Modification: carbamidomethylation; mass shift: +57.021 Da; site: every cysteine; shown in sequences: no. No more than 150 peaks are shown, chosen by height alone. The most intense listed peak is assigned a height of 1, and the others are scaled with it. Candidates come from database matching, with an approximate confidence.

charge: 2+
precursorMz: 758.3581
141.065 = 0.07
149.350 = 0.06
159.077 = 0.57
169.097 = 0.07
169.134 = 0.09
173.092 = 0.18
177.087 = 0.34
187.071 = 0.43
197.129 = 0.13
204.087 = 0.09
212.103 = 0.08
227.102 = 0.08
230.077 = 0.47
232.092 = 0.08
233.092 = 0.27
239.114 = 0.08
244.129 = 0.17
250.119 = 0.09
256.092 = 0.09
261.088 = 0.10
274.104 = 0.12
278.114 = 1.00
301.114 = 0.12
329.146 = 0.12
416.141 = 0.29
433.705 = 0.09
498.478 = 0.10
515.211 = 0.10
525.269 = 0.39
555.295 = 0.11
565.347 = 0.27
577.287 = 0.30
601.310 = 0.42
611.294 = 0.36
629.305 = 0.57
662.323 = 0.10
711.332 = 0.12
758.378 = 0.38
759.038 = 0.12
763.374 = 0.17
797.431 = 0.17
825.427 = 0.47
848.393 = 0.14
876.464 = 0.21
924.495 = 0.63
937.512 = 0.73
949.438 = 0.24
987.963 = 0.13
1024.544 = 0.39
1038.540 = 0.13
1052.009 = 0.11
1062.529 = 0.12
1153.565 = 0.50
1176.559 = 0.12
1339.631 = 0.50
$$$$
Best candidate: YNITHPVVNDADAS
Est. probability: 0.99
Calculated monoisotopic mass: 1514.7001 Da | Share of listed intensity explained: 63% | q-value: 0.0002 | Taxon: Mus musculus | Observed mass: 1514.702 Da | Order taken from the database: Y1-N2, I3-H5, P6-V7, A11-D12, A13-S14
Peaks accounted for: 177.087 [y2] | 278.114 [b2] | 629.305 [b5] | 825.427 [b7] | 924.495 [b8] | 1038.540 [b9] | 1153.565 [b10] | 577.287 [b10++] | 1339.631 [b12] | 159.077 [y2-H2O] | 274.104 [y3-H2O] | 261.088 [b2-NH3] | 611.294 [b5-H2O] | 250.119 [a2] | 601.310 [a5] | 797.431 [a7] | 169.134 [internal PV-CO] | 187.071 [internal DA] | 197.129 [internal PV] | 230.077 [internal ND] | 239.114 [internal TH] | 301.114 [internal NDA] | 329.146 [internal VND] | 416.141 [internal NDAD] | 525.269 [internal PVVND]

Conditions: A protease was not used on the sample before the peptides were measured. Note that the instrument was Q Exactive.